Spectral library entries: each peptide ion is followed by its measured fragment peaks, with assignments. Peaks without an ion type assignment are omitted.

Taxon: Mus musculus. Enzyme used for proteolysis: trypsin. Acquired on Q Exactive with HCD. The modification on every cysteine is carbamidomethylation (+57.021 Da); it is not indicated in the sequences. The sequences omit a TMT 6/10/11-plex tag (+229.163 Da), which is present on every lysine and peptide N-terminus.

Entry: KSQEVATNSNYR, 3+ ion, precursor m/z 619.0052
112.0870(664) (imm(R-NH3)),136.0757(4246) (imm(Y)),158.0925(2060) (y1-NH3)
175.1189(7646) (y1),202.0824(846) (internal-NS),230.1702(10000) (cleaved tag)
294.2179(945) (b1^2),321.1561(1587) (y2-NH3),337.7330(733) (b2^2)
338.1828(1184) (y2),401.7628(2140) (b3^2),435.1981(856) (y3-NH3)
452.2233(819) (y3),466.2841(9773) (b4^2),515.8186(4291) (b5^2)
539.2604(908) (y4),551.3373(5096) (b6^2),592.8553(1382) (b7-H2O^2)
601.8607(2163) (b7^2),612.9996(831) (prec-H2O^3),613.3338(1409) (prec-NH3^3)
649.8768(835) (b8-H2O^2),653.3000(1108) (y5),658.8834(2521) (b8^2)
693.3906(976) (b9-H2O^2),702.3994(1105) (b9^2),750.9107(668) (b10-NH3^2)
754.3484(2498) (y6),759.4213(977) (b10^2),825.3843(4804) (y7)
924.4520(2634) (y8),1053.4944(1781) (y9),1101.6615(710) (b6)
1181.5480(1204) (y10),1268.5822(2963) (y11)
Certainty: confident